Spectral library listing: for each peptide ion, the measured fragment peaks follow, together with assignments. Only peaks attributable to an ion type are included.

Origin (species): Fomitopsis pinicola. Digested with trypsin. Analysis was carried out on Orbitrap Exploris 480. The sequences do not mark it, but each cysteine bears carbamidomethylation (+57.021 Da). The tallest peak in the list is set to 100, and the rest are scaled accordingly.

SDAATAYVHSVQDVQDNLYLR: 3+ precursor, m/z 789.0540
136.0765, 21.9 <immonium Y>; 145.0974, 10.8 <int AT-CO>; 173.0924, 17.3 <int AT>; 175.0718, 30.9 <a2>; 175.1191, 28.5 <y1>
187.0705, 11.2 <int DA>; 203.0663, 100.0 <b2>; 225.0983, 11.1 <int HS>; 246.1081, 10.2 <a3>; 274.1041, 98.7 <b3>
288.2056, 10.0 <y2>; 345.1395, 17.6 <b4>; 428.1801, 11.9 <b5-H2O>; 451.2631, 13.9 <y3>; 678.3931, 32.2 <y5>
785.3938, 16.3 <y13-NH3++>; 793.4163, 34.8 <y6>; 793.9076, 30.3 <y13++>; 794.4095, 50.1 <y13++ isotope>; 921.4711, 62.0 <y7>
1002.4927, 11.7 <y17-NH3++>; 1011.0037, 23.7 <y17++>; 1135.5712, 25.8 <y9>; 1246.6102, 16.7 <y10-NH3>; 1263.6266, 34.9 <y10>
1362.7018, 24.7 <y11>; 1449.7426, 34.5 <y12>; 1450.7407, 43.1 <y12 isotope>; 1586.7778, 18.1 <y13>
Match probability: 99%